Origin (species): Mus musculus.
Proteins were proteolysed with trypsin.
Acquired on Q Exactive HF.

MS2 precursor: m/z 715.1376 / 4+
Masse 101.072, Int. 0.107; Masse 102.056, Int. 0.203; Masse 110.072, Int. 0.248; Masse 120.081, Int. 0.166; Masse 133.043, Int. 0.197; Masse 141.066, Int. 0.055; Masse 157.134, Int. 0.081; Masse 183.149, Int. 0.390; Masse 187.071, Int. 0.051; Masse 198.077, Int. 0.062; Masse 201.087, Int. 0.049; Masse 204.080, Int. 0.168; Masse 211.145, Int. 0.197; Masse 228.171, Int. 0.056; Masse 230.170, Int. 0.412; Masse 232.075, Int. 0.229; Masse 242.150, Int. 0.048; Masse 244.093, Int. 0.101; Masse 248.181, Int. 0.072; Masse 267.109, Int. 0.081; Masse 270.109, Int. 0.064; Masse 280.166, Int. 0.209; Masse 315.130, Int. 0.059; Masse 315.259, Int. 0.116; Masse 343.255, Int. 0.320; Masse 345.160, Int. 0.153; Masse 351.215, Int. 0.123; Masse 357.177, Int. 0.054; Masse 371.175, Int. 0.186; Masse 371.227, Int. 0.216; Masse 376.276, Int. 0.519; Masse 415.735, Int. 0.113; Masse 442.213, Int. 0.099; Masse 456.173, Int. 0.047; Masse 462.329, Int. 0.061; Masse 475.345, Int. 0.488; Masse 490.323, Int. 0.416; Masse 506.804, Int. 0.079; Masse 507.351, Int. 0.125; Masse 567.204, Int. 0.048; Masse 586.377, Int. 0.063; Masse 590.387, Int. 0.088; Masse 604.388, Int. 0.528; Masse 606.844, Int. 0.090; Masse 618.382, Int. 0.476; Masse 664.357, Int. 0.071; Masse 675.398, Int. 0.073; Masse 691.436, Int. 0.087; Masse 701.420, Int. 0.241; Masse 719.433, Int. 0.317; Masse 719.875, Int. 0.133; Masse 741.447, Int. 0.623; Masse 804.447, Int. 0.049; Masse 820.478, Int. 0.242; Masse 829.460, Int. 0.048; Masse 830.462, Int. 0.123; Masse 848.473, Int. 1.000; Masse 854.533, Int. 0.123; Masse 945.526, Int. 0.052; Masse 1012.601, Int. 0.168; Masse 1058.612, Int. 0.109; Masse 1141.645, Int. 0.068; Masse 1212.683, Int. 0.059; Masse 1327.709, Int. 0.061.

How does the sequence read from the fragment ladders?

The 4+ precursor at m/z 715.1376 corresponds to a neutral mass of 2856.521 Da.

The y series is read from the C-terminus and starts from water plus a proton (19.018):
y1 376.276: +357.258 = K(+229.16)
y2 475.345: +99.069 = V
y3 604.388: +129.043 = E
y4 741.447: +137.059 = H
y5 854.533: +113.086 = L/I
y7 1012.601: +158.068 = tentatively A + S, or G + T, order unknown
y8 1141.645: +129.044 = E
y9 1212.683: +71.038 = A
y10 1327.709: +115.026 = D
Gap between the last y ion and the whole peptide (MH+): 1529.82 = a stretch of undetermined residues

b series, N-terminal end first, starting from the mass of a proton (1.007):
b1 343.255: +342.248 = L/I with the terminal +229.16
b2 490.323: +147.068 = F
b3 618.382: +128.059 = Q
b4 719.433: +101.051 = T
b5 848.473: +129.040 = E
b6 945.526: +97.053 = P
b7 1058.612: +113.086 = L/I

Joining the ladders at b 1058.612 and y 1327.709: 472.21 = a stretch of undetermined residues

These singly charged ions give only part of the sequence: (+229.16)-LFQTEPL(472.21 Da)DAE(158.068 Da)LHEVK(+229.16). Mass does not tell L from I, so L stands for either.

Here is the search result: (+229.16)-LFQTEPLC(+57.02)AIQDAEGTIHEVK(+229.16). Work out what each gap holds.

C(+57.02)AIQ weighs 472.210, for the gap of 472.21.
GT weighs 158.069, for the gap of 158.068.
The whole peptide comes to 2856.510 Da, against 2856.521 measured.

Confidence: 99%
Peak assignments:
immonium Q 101.072
immonium E 102.056
immonium H 110.072
immonium F 120.081
immonium C(cam) 133.043
internal PL-CO 183.149
internal DA 187.071
internal AE 201.087
internal C(+57.02)A-CO 204.080
internal PL 211.145
whole tag 230.170
internal C(+57.02)A 232.075
internal IQ 242.150
internal QD 244.093
internal HE 267.109
internal QDA 315.130
a1+ 315.259
b1+ 343.255
internal LC(+57.02)A 345.160
internal IQD 357.177
internal PLC(+57.02) 371.175
y4++ 371.227
y1+ 376.276
internal PLC(+57.02)A 442.213
a2+ 462.329
y2+ 475.345
b2+ 490.323
y7++ 506.804
y3-H2O+ 586.377
a3+ 590.387
y3+ 604.388
y9++ 606.844
b3+ 618.382
y10++ 664.357
a4+ 691.436
b4-H2O+ 701.420
b4+ 719.433
y11-NH3++ 719.875
y4+ 741.447
a5+ 820.478
b5-H2O+ 830.462
b5+ 848.473
y5+ 854.533
b6+ 945.526
y7+ 1012.601
b7+ 1058.612
y8+ 1141.645
y9+ 1212.683
y10+ 1327.709